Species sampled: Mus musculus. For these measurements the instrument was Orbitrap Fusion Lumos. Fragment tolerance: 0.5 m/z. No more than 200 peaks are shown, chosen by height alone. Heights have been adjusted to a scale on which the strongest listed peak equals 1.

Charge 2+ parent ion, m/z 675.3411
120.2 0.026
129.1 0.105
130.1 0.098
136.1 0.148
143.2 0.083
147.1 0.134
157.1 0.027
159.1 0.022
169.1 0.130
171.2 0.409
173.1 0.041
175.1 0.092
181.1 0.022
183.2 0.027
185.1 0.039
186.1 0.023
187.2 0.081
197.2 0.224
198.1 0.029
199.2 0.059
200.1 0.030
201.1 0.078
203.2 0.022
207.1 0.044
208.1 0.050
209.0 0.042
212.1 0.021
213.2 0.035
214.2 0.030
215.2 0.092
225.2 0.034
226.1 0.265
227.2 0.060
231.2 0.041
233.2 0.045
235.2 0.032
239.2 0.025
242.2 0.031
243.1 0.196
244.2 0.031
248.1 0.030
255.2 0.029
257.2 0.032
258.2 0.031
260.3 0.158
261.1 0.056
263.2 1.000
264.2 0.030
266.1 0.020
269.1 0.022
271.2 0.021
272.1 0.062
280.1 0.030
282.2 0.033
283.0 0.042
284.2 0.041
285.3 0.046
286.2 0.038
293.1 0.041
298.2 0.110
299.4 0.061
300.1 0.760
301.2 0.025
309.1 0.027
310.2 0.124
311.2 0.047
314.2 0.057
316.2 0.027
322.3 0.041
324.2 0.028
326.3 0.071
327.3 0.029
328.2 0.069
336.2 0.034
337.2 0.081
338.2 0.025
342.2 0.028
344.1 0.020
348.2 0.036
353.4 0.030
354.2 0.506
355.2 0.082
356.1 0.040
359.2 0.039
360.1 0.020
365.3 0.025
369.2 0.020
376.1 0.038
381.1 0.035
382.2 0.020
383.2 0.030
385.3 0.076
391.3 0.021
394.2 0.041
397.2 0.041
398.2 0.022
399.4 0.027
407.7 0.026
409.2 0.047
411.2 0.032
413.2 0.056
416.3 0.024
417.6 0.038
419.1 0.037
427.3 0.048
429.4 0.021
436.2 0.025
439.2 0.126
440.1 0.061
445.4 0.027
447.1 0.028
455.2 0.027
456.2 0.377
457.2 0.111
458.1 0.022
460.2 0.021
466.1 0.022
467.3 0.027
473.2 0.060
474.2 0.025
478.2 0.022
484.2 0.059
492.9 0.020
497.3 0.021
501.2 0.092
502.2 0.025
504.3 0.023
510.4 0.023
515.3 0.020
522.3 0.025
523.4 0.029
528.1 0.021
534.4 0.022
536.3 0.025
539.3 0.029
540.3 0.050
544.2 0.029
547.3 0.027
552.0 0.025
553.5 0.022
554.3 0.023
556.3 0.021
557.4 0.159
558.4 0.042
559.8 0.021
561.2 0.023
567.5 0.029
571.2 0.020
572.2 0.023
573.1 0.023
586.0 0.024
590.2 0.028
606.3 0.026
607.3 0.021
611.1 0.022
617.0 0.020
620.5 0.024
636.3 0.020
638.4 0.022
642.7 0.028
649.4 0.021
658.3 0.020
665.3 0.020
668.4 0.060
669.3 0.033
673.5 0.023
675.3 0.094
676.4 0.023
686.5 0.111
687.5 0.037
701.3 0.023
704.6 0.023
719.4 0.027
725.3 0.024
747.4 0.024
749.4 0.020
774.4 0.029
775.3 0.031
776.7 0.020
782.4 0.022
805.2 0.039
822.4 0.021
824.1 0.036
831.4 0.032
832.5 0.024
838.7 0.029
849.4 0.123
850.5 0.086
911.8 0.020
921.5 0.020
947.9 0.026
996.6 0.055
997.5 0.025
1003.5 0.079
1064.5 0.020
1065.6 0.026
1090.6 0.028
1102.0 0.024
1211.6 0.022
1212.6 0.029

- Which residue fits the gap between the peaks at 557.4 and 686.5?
  With a residue mass of 129.0, glutamate (E) matches the gap of 129.1.

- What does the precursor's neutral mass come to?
  The calculation (m/z − 1.00728) × 2 returns 1348.668 Da.

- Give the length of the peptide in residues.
  The peptide is 11 residues long.

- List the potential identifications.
  [-17.0265]-QNQFYETPVIK (99%)

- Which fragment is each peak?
    147.1 y1
  260.3 y2
  456.2 y4
  557.4 y5
  686.5 y6
  996.6 y8
  226.1 b2
  354.2 b3
  501.2 b4
  1090.6 b9
  129.1 y1-H2O
  243.1 y2-NH3
  208.1 b2-H2O
  337.2 b3-NH3
  484.2 b4-NH3
  775.3 b6-H2O
  120.2 immonium F
  136.1 immonium Y
  355.2 b3 isotope
  457.2 y4 isotope
  502.2 b4 isotope
  558.4 y5 isotope
  687.5 y6 isotope
  997.5 y8 isotope

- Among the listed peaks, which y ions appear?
  y1, y2, y4, y5, y6 and y8.

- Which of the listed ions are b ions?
  b2, b3, b4 and b9.

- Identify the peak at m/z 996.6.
  m/z 996.6 is assigned as y8, that is, the last 8 residues (FYETPVIK), charge 1+.

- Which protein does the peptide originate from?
  Heterogeneous nuclear ribonucleoprotein U-like protein 1 (Hnrnpul1, Q8VDM6), residues 107 to 117.